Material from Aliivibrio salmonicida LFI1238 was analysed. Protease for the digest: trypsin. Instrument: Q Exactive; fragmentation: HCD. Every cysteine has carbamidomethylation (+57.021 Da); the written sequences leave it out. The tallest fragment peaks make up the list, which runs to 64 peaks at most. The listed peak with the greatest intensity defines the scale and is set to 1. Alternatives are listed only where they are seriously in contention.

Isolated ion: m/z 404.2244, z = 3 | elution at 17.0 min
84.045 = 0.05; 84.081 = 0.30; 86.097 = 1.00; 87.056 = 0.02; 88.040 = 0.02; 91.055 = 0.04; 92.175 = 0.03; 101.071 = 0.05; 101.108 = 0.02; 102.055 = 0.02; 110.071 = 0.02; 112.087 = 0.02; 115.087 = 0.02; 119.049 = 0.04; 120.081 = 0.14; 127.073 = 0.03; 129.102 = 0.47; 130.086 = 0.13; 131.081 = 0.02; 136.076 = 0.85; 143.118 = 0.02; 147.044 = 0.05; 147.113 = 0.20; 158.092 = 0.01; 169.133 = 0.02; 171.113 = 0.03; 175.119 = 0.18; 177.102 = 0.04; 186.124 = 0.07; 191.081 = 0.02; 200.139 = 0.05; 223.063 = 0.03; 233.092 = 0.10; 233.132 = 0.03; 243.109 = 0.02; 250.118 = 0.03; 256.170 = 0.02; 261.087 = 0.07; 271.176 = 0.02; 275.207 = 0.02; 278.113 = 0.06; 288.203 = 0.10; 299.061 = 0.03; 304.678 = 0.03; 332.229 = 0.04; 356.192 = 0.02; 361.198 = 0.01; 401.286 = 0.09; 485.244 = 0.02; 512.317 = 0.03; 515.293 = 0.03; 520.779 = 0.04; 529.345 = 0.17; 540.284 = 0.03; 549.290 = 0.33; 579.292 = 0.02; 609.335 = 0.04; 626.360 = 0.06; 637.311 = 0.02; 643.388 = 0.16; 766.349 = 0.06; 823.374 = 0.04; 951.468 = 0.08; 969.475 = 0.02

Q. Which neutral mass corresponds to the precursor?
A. It is 1209.651 Da, since (m/z − 1.00728) × 3 gives that value.

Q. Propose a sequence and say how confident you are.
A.
1) IGFRFEEGKK - 0.99

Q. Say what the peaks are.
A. 84.045 E-H2O immonium, 84.081 K-NH3 immonium, 86.097 L/I immonium, 101.108 K immonium, 102.055 E immonium, 112.087 R-NH3 immonium, 120.081 F immonium, 129.102 y1-H2O, 130.086 y1-NH3, 143.118 a2, 147.113 y1, 171.113 b2, 275.207 y2, 332.229 y3, 361.198 internal GFR, 520.779 y8²⁺, 540.284 y9-H2O²⁺, 549.290 y9²⁺